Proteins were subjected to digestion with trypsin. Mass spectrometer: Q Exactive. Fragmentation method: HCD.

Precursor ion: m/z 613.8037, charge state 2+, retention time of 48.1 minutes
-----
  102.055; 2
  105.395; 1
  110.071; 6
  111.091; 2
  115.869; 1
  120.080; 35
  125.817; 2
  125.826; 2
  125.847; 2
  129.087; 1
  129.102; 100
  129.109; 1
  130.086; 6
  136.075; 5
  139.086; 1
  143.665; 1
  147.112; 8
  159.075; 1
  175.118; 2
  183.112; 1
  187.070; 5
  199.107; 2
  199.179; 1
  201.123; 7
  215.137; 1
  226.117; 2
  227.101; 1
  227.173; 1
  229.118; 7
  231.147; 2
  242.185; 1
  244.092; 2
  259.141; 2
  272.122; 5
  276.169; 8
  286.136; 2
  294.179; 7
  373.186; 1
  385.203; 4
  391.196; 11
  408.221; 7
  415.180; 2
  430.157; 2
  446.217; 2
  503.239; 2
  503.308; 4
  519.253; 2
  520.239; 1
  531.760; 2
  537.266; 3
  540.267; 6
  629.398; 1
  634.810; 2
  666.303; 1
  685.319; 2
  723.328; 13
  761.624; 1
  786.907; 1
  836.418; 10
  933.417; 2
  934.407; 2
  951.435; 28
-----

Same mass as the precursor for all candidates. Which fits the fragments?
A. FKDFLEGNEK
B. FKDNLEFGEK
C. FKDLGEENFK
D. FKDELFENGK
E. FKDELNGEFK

FKDLGEENFK, option C. b and y ions matched in the spectrum: 6 for A, 6 for B, 12 for C, 7 for D and 9 for E.

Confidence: 0.99
Fragment matches: 102.06 imm(E), 120.08 imm(F), 129.10 y1-H2O, 130.09 y1-NH3, 147.11 y1, 159.08 GE-CO internal, 187.07 GE internal, 201.12 DL-CO internal, 229.12 DL internal, 244.09 EN internal, 259.14 b2-NH3, 276.17 b2, 286.14 DLG internal, 294.18 y2, 373.19 b3-H2O, 391.20 b3, 408.22 y3, 415.18 DLGE internal, 430.16 GEEN internal, 519.25 y4-H2O, 520.24 y4-NH3, 531.76 y9-NH3^2, 537.27 y4, 540.27 y9^2, 666.30 y5, 723.33 y6, 836.42 y7, 933.42 b8, 934.41 y8-NH3, 951.44 y8